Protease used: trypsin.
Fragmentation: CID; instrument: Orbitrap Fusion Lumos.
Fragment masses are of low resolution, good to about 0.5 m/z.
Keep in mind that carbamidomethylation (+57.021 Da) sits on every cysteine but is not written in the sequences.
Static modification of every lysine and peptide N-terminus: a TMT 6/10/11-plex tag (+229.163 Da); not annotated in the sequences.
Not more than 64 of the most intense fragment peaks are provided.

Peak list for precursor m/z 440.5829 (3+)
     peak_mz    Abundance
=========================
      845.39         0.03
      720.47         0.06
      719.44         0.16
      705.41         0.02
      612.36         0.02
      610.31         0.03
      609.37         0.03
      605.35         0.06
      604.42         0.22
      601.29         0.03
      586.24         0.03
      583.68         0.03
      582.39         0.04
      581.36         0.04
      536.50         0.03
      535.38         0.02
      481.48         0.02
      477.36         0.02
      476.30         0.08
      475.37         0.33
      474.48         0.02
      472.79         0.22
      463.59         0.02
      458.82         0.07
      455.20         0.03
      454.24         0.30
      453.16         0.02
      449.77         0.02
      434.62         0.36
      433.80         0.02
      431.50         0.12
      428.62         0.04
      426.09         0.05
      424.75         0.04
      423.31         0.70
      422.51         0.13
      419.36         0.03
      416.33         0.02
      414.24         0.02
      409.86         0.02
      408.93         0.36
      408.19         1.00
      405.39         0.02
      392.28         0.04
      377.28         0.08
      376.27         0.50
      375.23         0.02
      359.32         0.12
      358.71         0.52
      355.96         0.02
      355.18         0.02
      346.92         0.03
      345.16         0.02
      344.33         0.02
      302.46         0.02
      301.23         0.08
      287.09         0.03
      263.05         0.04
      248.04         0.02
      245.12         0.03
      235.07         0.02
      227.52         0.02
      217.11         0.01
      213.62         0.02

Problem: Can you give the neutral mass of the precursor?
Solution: Evaluating 3 × (m/z − 1.00728) gives 1318.727 Da.

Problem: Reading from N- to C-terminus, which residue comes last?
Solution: Residue: lysine (K).

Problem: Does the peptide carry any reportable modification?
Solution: The answer is no.

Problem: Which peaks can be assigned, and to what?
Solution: 423.31 -> b5++, 358.71 -> b4++, 376.27 -> y1, 434.62 -> parent-H2O+++, 475.37 -> y2, 454.24 -> b2, 604.42 -> y3, 472.79 -> b6++, 719.44 -> y4, 377.28 -> y1 M+1, 301.23 -> b3++, 476.30 -> y2 M+1, 720.47 -> y4 M+1, 605.35 -> y3 M+1, 601.29 -> b3, 845.39 -> b5, 455.20 -> b2 M+1

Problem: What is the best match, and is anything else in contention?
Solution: SHFDEVK, very likely

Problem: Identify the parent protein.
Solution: Serine-protein kinase ATM (ATM, Q13315), residues 1263 to 1269.

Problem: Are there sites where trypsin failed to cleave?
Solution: None.